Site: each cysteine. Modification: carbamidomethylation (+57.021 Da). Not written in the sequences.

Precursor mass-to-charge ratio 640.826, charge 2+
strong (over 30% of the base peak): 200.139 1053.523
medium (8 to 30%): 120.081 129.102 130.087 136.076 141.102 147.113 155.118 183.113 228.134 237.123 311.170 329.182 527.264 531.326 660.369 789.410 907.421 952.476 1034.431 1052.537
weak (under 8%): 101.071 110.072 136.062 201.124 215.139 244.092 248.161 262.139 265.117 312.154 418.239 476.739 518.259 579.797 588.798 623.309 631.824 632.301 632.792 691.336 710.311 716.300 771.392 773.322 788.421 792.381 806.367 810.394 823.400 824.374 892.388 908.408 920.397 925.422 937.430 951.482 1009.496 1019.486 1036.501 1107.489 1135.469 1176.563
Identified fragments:
y1	147.11
y2	262.14
y3	418.24
y4	531.33
y5	660.37
y6	789.41
y7	952.48
y7++	476.74
y8	1053.52
y8++	527.26
b2	228.13
b3	329.18
y1-H2O	129.10
y1-NH3	130.09
y6-H2O	771.39
y8-NH3	1036.50
y8-H2O++	518.26
b3-H2O	311.17
b3-NH3	312.15
a2	200.14
precursor-H2O++	631.82
internal IT	215.14
internal TY-CO	237.12
internal TY	265.12
immonium Y	136.08
Peptide candidates: {"NITYEELRN(deam)K": 0.99}
PTMs: deamidation on N9
Theoretical neutral mass: 1279.6408 Da
Explained intensity: 67%
Bonds covered: 8 of 9
Protein: OCIA domain-containing protein 1 (OCIAD1, Q9NX40)
Position in protein: 196-205
Order not fixed by the main ion series: N1-I2

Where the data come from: The sample comes from Homo sapiens. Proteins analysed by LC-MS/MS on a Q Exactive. Conditions of this sample: method: Q Exactive, LC-MS/MS. Proteins were digested with trypsin. Peptide fragmentation: HCD.